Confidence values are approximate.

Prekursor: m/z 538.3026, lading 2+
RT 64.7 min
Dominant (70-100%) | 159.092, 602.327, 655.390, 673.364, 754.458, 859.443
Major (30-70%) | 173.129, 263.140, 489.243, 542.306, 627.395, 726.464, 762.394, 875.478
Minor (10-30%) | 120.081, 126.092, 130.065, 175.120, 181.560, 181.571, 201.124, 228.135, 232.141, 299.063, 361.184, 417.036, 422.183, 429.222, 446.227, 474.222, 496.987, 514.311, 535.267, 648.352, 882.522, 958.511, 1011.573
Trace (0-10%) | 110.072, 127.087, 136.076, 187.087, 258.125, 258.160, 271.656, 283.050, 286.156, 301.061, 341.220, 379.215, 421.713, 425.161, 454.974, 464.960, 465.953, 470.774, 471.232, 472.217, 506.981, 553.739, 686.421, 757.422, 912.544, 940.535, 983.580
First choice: SIINLLSC[Carbamidomethyl]R (0.90)
Molecular formula: C45H82N14O14S; Calculated mass: 1074.5856 Da; Precursor error: +4.7 ppm; Share of listed intensity explained: 13%; Backbone bonds with an ion: 6 of 8; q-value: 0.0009; Species: Saccharomyces cerevisiae; Order not fixed by the main ion series: S1-I2, S7-C8
Interpreted peaks: a2 = 173.129; y1 = 175.120; b2 = 201.124; y3 = 422.183; y4 = 535.267; y5 = 648.352; y6 = 762.394; y7 = 875.478

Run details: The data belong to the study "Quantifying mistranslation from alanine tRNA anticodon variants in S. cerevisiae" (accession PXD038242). The biological source of the sample is Saccharomyces cerevisiae. Sample details: material: cells; medium: medium lacking leucine and uracil. Proteins were subjected to digestion with trypsin. Measured on Orbitrap Eclipse (HCD).